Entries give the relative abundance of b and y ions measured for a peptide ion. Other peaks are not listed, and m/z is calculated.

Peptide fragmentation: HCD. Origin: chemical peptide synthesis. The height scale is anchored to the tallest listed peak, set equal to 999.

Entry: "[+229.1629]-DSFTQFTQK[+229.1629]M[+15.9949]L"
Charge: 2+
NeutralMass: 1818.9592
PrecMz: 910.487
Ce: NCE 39
x: [345.197, 432.229, 579.298, 680.345, 771.422, 808.404, 955.472, 1056.520, 1184.578]
abundance: [999, 731, 571, 500, 482, 714, 464, 232, 214]
assignment: ["b1", "b2", "b3", "b4", "b9++", "b5", "b6", "b7", "b8"]

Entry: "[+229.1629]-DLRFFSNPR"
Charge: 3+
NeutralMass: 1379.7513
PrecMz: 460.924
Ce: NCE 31
x: [175.119, 272.172, 307.695, 345.197, 386.215, 458.281, 473.247, 498.279, 518.788, 555.301, 603.827, 620.315, 767.383]
abundance: [33, 49, 82, 524, 16, 33, 115, 33, 999, 164, 16, 82, 98]
assignment: ["y1", "y2", "b3++", "b1", "y3", "b2", "y4", "b6++", "y8++", "b7++", "b8++", "y5", "y6"]

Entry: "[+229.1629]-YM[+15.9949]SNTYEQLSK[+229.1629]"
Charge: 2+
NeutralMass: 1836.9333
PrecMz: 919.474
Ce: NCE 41
x: [376.276, 393.234, 463.308, 540.269, 576.392, 704.450, 741.344, 833.493, 842.392, 996.556, 1097.604, 1211.647, 1298.679]
abundance: [659, 999, 799, 100, 380, 340, 60, 220, 70, 270, 70, 160, 70]
assignment: ["y1", "b1", "y2", "b2", "y3", "y4", "b4", "y5", "b5", "y6", "y7", "y8", "y9"]

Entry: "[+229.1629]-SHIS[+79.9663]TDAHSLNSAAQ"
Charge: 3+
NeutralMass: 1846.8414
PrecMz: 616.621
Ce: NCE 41
x: [147.076, 218.114, 227.634, 317.202, 454.261, 475.713, 511.231, 567.345, 579.761, 623.277, 1021.455]
abundance: [999, 330, 70, 140, 500, 130, 100, 130, 40, 90, 60]
assignment: ["y1", "y2", "b2++", "b1", "b2", "b6++", "b7++", "b3", "b8++", "b9++", "b7"]

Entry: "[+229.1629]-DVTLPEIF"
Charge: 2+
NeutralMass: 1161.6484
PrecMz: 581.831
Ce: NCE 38
x: [166.086, 279.170, 345.197, 444.266, 545.313, 658.397, 755.450, 884.493]
abundance: [140, 130, 100, 170, 579, 999, 70, 749]
assignment: ["y1", "y2", "b1", "b2", "b3", "b4", "b5", "b6"]

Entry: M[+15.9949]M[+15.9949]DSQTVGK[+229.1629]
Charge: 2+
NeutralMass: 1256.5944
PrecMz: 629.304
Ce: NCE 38
x: [295.078, 376.276, 410.105, 433.297, 497.137, 532.366, 625.196, 633.413, 761.472, 848.504, 963.531]
abundance: [230, 130, 150, 999, 90, 450, 30, 569, 140, 170, 180]
assignment: ["b2", "y1", "b3", "y2", "b4", "y3", "b5", "y4", "y5", "y6", "y7"]

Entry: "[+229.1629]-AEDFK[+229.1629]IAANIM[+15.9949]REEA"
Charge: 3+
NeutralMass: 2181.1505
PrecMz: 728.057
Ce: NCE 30
x: [545.277, 581.847, 617.366, 709.906, 819.448, 982.537]
abundance: [999, 333, 333, 666, 999, 333]
assignment: ["b3", "b6++", "b7++", "b9++", "y12++", "b13++"]

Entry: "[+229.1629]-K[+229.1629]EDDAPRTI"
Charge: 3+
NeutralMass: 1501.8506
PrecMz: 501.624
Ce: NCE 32
x: [132.102, 233.150, 294.218, 358.739, 416.252, 473.766, 486.303, 509.284, 557.341, 672.367, 787.394]
abundance: [20, 20, 20, 80, 999, 420, 70, 150, 310, 330, 40]
assignment: ["y1", "y2", "b1++", "b2++", "b3++", "b4++", "y4", "b5++", "y5", "y6", "y7"]

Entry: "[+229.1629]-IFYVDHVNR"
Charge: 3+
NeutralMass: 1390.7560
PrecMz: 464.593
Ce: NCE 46
x: [175.119, 263.148, 289.162, 343.254, 388.230, 490.323, 525.289, 640.316, 653.386, 739.385, 752.454, 867.481]
abundance: [350, 60, 190, 999, 290, 739, 310, 90, 160, 20, 20, 40]
assignment: ["y1", "y4++", "y2", "b1", "y3", "b2", "y4", "y5", "b3", "y6", "b4", "b5"]

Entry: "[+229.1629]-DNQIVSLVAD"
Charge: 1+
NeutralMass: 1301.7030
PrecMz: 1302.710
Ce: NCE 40
x: [345.197, 459.240, 587.299, 700.383, 799.451, 886.483, 999.567]
abundance: [300, 350, 999, 360, 180, 130, 10]
assignment: ["b1", "b2", "b3", "b4", "b5", "b6", "b7"]

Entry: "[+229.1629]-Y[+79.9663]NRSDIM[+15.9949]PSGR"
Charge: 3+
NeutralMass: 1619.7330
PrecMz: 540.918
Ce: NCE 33
x: [175.119, 208.616, 232.140, 282.134, 319.172, 338.676, 372.176, 415.692, 416.225, 473.200, 529.747, 563.261, 587.243, 603.265, 676.345, 723.818]
abundance: [90, 30, 20, 10, 10, 10, 130, 50, 250, 999, 160, 80, 20, 150, 110, 30]
assignment: ["y1", "y4++", "y2", "y5++", "y3", "y6++", "b3++", "b4++", "y4", "b1", "b6++", "y5", "b2", "b7++", "y6", "b10++"]

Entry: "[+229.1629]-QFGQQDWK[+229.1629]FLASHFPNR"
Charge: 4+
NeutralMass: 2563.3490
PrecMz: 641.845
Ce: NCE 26
x: [120.081, 335.675, 379.191, 386.215, 533.283, 544.638, 670.342, 678.032, 727.055, 738.904, 757.374, 812.438, 828.411]
abundance: [333, 666, 333, 999, 666, 333, 333, 333, 333, 666, 333, 666, 666]
assignment: ["F immonium", "y5++", "y6++", "y3", "y4", "y11+++", "y5", "b13+++", "b14+++", "b8++", "y6", "b9++", "y7"]

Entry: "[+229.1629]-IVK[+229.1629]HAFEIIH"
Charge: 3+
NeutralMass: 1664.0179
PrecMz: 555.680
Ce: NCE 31
x: [156.077, 269.161, 343.254, 382.245, 400.294, 442.323, 468.823, 504.342, 511.287, 577.876, 642.397, 661.893, 698.939, 755.482]
abundance: [999, 160, 40, 20, 30, 20, 70, 120, 10, 100, 939, 10, 889, 460]
assignment: ["y1", "y2", "b1", "y3", "b3++", "b2", "b4++", "b5++", "y4", "b6++", "b7++", "y9++", "b8++", "b9++"]